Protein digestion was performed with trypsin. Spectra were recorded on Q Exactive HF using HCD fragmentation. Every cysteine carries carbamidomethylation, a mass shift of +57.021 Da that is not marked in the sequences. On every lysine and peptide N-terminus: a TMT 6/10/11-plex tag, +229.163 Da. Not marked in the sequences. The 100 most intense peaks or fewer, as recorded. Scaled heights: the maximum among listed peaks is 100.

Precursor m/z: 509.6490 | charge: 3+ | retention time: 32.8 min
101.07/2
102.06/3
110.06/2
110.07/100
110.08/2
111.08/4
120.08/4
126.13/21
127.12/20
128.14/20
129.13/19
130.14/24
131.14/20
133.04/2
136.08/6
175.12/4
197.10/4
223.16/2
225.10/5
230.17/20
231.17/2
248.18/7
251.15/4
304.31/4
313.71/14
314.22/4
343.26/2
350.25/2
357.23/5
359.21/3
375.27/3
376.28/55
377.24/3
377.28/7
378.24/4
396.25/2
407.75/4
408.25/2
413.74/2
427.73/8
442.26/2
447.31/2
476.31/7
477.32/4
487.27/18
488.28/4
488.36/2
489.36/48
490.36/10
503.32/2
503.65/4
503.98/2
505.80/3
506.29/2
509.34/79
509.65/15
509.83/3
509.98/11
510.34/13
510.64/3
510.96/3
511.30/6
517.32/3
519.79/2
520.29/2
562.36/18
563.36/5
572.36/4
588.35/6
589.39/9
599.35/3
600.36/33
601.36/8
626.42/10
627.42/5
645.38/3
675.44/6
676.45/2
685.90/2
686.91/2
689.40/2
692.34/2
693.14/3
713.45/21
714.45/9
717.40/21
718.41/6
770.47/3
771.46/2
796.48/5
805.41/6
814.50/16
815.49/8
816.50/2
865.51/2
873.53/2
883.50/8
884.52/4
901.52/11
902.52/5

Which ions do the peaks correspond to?
376.28 y1, 489.36 y2, 626.42 y3, 313.71 y3^2, 357.23 y4^2, 407.75 y5^2, 359.21 b1, 487.27 b2, 600.36 b3, 713.45 b4, 814.50 b5, 901.52 b6, 519.79 b7^2, 796.48 b5-H2O, 883.50 b6-H2O, 572.36 a3, 873.53 a6, 503.65 prec-H2O^3, 509.65 prec^3, 197.10 int SH-CO, 223.16 int HL-CO, 225.10 int SH, 251.15 int HL, 101.07 Imm-Q, 102.06 Imm-E, 110.07 Imm-H, 230.17 tag ion, 126.13 reporter, 127.12 reporter, 128.14 reporter, 129.13 reporter, 130.14 reporter, 131.14 reporter, 111.08 Imm-H+i, 231.17 tag ion+i, 314.22 y3^2+i, 377.28 y1+i, 408.25 y5^2+i, 490.36 y2+i, 503.98 prec-H2O^3+i, 509.98 prec^3+i, 520.29 b7^2+i, 601.36 b3+i, 627.42 y3+i, 714.45 b4+i, 815.49 b5+i, 816.50 b5+2i, 902.52 b6+i

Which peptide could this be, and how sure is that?
EQLLTSHLK
Certainty: 99%

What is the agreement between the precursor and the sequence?
The m/z should be 509.6484 in theory, so the error is +1.2 ppm.